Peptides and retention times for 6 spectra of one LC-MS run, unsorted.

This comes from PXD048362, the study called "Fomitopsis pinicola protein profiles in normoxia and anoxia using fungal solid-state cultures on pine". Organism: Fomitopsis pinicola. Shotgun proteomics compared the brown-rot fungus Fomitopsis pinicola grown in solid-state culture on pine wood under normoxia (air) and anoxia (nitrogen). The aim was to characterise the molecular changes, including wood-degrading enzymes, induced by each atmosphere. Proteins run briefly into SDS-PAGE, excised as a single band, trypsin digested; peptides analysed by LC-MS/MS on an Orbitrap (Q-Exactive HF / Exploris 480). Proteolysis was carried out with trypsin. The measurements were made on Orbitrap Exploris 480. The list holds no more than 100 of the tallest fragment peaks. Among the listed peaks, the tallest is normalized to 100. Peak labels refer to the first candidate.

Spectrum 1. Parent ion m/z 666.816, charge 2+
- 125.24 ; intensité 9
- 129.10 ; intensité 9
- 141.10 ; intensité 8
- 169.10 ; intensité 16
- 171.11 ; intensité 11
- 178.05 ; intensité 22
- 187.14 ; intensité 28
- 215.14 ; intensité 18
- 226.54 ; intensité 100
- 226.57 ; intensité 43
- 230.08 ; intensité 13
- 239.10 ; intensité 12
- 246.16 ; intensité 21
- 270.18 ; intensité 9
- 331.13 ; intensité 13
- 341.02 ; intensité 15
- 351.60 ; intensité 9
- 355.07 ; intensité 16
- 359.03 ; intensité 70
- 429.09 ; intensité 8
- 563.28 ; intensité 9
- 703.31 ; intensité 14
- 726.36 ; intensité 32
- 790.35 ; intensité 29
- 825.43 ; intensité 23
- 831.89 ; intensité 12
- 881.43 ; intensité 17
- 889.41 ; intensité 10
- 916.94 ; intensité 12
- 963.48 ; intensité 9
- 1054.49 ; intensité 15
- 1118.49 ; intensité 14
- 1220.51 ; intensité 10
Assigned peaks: y2 = 246.16; y5 = 703.31; y6 = 790.35; y7 = 889.41; y9 = 1118.49; b2 = 215.14; y6-CH4SO = 726.36; y7-CH4SO = 825.43; y9-CH4SO = 1054.49; a2 = 187.14; int TND = 331.13
Candidate: LTNDVSYM(ox)FAR [99%]
Retention time: 45.5 min

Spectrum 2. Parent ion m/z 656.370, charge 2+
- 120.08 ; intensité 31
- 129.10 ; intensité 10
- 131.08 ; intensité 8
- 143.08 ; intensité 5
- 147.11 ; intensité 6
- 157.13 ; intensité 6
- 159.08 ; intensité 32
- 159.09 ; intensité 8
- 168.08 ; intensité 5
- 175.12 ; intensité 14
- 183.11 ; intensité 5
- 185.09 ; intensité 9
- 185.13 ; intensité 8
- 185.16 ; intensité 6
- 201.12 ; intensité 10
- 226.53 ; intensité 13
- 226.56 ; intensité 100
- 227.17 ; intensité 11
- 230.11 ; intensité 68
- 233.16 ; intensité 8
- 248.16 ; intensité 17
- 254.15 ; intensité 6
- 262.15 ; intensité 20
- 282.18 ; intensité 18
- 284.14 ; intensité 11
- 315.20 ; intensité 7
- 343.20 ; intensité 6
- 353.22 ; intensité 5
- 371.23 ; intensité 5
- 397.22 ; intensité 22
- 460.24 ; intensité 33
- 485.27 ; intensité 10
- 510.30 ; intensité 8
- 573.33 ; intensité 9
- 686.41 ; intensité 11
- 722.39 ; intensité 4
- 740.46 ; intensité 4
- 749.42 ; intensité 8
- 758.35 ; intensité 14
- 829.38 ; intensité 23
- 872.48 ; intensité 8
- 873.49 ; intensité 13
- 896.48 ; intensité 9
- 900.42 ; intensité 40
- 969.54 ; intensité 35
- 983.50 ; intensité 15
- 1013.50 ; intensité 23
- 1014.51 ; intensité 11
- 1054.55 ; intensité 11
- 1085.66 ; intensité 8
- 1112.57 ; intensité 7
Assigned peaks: y1 = 147.11; y2 = 248.16; y4 = 460.24; y5 = 573.33; y6 = 686.41; y7 = 872.48; y8 = 969.54; y8++ = 485.27; b2 = 159.08; b3 = 230.11; b4 = 343.20; y1-H2O = 129.10; a2 = 131.08; a4 = 315.20; int ALP = 282.18; int LPW = 397.22; int LPWL = 510.30; int PWLLPD = 722.39; W immonium = 159.09
Candidate: TGALPWLLPDTK [99%]
Retention time: 83.5 min

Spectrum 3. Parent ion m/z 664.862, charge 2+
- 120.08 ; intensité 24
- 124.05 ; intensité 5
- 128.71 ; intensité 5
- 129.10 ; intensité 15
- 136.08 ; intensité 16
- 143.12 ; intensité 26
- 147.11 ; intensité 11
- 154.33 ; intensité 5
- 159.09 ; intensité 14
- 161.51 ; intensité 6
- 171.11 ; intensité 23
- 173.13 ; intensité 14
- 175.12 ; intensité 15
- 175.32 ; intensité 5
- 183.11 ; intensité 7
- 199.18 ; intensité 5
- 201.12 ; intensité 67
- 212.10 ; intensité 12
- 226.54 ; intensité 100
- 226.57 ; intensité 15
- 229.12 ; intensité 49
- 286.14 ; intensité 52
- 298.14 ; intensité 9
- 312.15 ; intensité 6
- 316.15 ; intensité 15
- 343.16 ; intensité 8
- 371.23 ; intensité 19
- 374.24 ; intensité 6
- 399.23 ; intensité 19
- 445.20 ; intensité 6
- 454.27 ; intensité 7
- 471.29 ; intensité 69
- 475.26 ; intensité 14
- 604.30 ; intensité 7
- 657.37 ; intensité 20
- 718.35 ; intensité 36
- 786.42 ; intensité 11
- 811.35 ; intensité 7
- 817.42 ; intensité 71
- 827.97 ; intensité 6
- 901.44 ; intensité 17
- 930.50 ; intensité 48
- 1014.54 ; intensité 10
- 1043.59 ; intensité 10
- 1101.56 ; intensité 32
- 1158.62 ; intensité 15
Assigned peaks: y1 = 175.12; y4 = 475.26; y5 = 604.30; y6 = 718.35; y7 = 817.42; y8 = 930.50; y9 = 1043.59; y10 = 1158.62; b2 = 171.11; b3 = 286.14; b4 = 399.23; a2 = 143.12; a4 = 371.23; int VNE = 343.16
Candidate: GIDIIVNEVSNR [99%]
Probably mixed in: VESLDEWPNLK/2 at m/z 665.34, with y1 = 147.11; b2 = 229.12; b3 = 316.15; y3 = 374.24; y4 = 471.29; y5 = 657.37; y7 = 901.44; y9 = 1101.56
Retention time: 65.3 min

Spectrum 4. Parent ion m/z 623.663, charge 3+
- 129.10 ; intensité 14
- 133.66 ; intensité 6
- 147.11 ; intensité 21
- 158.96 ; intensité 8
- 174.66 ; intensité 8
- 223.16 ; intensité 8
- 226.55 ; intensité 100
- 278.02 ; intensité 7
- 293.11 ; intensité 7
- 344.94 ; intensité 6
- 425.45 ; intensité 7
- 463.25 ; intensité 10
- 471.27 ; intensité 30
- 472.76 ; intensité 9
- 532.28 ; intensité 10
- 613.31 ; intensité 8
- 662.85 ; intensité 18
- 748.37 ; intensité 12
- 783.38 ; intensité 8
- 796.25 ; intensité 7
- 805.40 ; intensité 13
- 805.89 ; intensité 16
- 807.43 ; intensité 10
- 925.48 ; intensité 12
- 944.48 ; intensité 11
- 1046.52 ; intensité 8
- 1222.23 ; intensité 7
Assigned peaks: y1 = 147.11; y7 = 807.43; y8 = 944.48; y8++ = 472.76; b5 = 471.27; b9 = 925.48; b9++ = 463.25; b11++ = 613.31; b12++ = 662.85; b14++ = 748.37; b15++ = 805.40; y1-H2O = 129.10
Candidate: RGSGIPQQTHYVGNNIK [99%]
Retention time: 19.5 min

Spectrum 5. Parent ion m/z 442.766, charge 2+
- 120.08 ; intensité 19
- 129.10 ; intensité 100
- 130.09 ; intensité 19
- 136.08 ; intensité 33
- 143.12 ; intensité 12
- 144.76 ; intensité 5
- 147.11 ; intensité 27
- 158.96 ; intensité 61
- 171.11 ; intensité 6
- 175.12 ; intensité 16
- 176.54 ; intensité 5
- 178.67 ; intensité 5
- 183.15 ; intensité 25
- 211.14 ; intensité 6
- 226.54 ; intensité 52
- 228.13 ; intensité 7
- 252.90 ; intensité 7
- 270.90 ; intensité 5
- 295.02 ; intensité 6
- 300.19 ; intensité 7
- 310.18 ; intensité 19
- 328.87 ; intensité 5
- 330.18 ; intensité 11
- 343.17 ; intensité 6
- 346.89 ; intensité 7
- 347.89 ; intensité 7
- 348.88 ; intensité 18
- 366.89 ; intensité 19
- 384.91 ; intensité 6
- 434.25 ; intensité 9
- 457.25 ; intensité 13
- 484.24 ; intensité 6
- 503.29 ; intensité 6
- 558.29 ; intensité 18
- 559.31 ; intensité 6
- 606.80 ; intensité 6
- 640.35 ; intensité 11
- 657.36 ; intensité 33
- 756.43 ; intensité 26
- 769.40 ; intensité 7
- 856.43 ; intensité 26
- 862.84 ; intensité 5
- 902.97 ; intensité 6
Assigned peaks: y1 = 147.11; y2 = 310.18; y3 = 457.25; y4 = 558.29; y5 = 657.36; y6 = 756.43; y1-H2O = 129.10; y1-NH3 = 130.09; b2-NH3 = 211.14; precursor-NH3++ = 434.25; int VVT = 300.19; F immonium = 120.08; Y immonium = 136.08
Candidate: KVVTFYK [99%]
Retention time: 20.4 min

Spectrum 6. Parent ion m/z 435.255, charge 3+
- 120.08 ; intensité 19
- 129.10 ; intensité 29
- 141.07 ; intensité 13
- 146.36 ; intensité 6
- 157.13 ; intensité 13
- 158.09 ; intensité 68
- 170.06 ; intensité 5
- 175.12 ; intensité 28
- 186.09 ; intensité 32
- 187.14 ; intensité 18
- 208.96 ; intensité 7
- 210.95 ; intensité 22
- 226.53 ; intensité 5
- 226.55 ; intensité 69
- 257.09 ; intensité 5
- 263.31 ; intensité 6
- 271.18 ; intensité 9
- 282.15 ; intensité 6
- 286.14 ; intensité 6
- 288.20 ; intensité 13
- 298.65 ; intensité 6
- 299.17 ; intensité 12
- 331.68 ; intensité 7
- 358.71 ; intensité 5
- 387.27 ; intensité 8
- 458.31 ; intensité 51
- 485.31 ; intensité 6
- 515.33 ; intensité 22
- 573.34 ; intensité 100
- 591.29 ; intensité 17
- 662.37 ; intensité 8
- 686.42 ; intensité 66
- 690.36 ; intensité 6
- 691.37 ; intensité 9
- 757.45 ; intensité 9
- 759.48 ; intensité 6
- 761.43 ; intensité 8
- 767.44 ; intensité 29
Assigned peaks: y1 = 175.12; y2 = 288.20; y3 = 387.27; y4 = 515.33; b3++ = 158.09; b5 = 591.29; b6 = 690.36; y2-NH3 = 271.18; b2-H2O = 141.07; a6 = 662.37; F immonium = 120.08
Candidate: GTRFEVVQVLR [99%]
Probably mixed in: NAIDGLIR/2 at m/z 436.25, with b2 = 186.09; b3 = 299.17; y4 = 458.31; y5 = 573.34; y6 = 686.42
Retention time: 48.3 min